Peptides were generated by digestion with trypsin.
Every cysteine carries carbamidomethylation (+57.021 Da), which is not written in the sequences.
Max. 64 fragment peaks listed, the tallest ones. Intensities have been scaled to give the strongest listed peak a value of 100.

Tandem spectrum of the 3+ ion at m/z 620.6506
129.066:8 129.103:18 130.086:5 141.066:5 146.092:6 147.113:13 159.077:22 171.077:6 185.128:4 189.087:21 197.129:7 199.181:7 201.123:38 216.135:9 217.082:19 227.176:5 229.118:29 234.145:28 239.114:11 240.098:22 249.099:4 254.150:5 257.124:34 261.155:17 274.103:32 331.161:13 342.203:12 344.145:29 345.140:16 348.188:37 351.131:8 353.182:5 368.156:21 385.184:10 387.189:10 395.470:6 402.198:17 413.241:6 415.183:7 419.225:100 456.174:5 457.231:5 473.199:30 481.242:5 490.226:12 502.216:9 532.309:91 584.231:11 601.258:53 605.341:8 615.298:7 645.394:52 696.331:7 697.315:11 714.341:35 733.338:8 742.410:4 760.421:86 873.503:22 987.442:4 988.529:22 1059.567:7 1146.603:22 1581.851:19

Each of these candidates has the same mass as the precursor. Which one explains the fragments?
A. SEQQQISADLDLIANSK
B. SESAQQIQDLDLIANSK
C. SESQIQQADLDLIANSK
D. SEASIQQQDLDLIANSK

SEQQQISADLDLIANSK, labeled A.

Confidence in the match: confident
Annotated peaks: 147.113 y1 | 234.145 y2 | 348.188 y3 | 419.225 y4 | 532.309 y5 | 645.394 y6 | 760.421 y7 | 873.503 y8 | 988.529 y9 | 1059.567 y10 | 1146.603 y11 | 217.082 b2 | 345.140 b3 | 473.199 b4 | 601.258 b5 | 714.341 b6 | 987.442 b9 | 129.103 y1-H2O | 130.086 y1-NH3 | 216.135 y2-H2O | 331.161 y3-NH3 | 402.198 y4-NH3 | 742.410 y7-H2O | 456.174 b4-NH3 | 584.231 b5-NH3 | 696.331 b6-H2O | 697.315 b6-NH3 | 189.087 a2 | 141.066 int SA-H2O | 159.077 int SA | 185.128 int IA | 199.181 int LI-CO | 201.123 int IS | 227.176 int LI | 229.118 int DL | 257.124 int QQ | 274.103 int SAD | 342.203 int LDL | 344.145 int DLD | 385.184 int QQQ | 387.189 int ISAD | 413.241 int DLIA | 415.183 int ADLD | 457.231 int DLDL